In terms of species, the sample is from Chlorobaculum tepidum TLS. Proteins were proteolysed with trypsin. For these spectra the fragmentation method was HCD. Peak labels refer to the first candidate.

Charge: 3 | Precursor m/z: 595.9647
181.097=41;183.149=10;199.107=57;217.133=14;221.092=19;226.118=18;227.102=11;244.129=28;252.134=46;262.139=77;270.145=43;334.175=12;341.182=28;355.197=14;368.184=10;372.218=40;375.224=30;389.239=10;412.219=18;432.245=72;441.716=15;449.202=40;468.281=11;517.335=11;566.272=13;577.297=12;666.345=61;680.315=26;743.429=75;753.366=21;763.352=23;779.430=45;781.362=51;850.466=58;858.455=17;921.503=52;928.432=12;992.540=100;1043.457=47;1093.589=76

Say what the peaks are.
389.24,y3 +LEK
517.34,y4 +K
743.43,y6 +PE
372.22,y6^2+
858.46,y7 +D
566.27,b4
680.32,b6 +GG
781.36,b7 +T
928.43,b8 +F
1043.46,b9 +D
763.35,b7-18
753.37,a7
355.20,internal PEK
468.28,internal PEKL

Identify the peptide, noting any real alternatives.
DRFFGGTFDPEKLEK
Match confidence: 0.99
Lower-ranked matches: n/a

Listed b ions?
b4, b6, b7, b8 and b9.

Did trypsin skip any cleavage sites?
Yes: after R2 and K12 (2 in all).

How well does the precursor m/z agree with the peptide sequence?
The mass error is -0.6 ppm, as the calculated m/z is 595.9651.

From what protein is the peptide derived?
DUF4177 domain-containing protein (CT0485, Q8KF47), residues 11 to 25.